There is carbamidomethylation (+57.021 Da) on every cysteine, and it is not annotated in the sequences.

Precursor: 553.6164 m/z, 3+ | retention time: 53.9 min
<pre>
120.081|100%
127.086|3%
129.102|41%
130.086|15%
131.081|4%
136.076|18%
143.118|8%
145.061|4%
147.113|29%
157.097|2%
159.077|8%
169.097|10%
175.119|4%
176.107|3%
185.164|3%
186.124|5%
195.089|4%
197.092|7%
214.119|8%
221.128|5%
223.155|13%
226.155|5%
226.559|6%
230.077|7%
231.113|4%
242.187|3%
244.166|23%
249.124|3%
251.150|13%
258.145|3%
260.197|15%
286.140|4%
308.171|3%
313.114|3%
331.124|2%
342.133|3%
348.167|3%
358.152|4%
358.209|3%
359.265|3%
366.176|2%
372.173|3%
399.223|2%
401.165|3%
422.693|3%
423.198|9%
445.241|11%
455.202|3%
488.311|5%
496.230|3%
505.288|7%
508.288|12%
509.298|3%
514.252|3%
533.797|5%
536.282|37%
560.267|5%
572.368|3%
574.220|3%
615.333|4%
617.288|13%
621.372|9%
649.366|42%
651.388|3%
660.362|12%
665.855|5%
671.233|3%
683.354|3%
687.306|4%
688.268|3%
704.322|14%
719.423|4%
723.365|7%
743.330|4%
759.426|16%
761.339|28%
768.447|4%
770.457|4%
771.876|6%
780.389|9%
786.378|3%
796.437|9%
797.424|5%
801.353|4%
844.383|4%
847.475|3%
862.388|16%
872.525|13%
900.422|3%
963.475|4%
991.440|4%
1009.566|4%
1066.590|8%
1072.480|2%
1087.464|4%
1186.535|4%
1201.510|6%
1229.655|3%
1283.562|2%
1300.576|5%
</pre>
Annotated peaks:
* 129.10 = y1-H2O
* 130.09 = y1-NH3
* 136.08 = imm Y
* 147.11 = y1
* 186.12 = a2
* 197.09 = b2-NH3
* 214.12 = b2
* 242.19 = y2-H2O
* 260.20 = y2
* 308.17 = int(GHL)
* 313.11 = int(NDT-H2O)
* 331.12 = int(NDT)
* 358.15 = int(YGH)
* 359.27 = y3
* 401.17 = int(VGDE)
* 488.31 = y4
* 505.29 = y9 2+
* 533.80 = y10 2+
* 615.33 = y11 2+
* 660.36 = y6
* 665.86 = y12 2+
* 723.37 = y13 2+
* 759.43 = y7
* 771.88 = y14-NH3 2+
* 780.39 = y14 2+
* 900.42 = b8
* 1009.57 = y9
* 1066.59 = y10
* 1229.66 = y11
* 1283.56 = b12-NH3
* 1300.58 = b12
Suggested sequence: VNDTYGHLVGDEVLK - tentative, 50%; alternatively VNDTYGHIVGDEVLK - tentative, 50%

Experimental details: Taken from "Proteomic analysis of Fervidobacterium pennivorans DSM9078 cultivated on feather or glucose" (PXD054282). Organism: Fervidobacterium pennivorans DSM 9078. Recorded for this sample: strain: DSM 9078; genome: CP003260. Digestion of the proteins employed trypsin. The experiment used Orbitrap Exploris 480 as its mass spectrometer.